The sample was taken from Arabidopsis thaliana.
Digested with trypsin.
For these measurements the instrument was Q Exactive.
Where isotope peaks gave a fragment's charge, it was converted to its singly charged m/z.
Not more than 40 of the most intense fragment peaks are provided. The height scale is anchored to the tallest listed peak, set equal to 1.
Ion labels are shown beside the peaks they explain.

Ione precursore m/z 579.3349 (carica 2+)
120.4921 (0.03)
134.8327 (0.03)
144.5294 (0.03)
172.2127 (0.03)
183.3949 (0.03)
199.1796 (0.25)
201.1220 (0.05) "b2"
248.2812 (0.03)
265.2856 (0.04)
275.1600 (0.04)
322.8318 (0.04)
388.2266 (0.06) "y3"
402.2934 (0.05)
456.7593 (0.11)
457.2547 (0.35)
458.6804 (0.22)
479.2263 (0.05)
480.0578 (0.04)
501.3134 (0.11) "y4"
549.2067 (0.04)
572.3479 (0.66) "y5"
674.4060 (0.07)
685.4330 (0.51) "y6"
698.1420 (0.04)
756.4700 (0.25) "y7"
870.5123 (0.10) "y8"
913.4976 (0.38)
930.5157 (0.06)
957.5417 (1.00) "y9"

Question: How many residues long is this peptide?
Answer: Residues: 11.

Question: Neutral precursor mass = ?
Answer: The m/z less the proton mass (1.00728), all multiplied by 2, is 1156.655 Da.

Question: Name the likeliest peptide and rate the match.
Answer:
- VTSNALALVNR (99%)

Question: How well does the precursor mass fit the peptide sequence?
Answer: The mass error is -1.0 ppm, as the calculated m/z is 579.3355.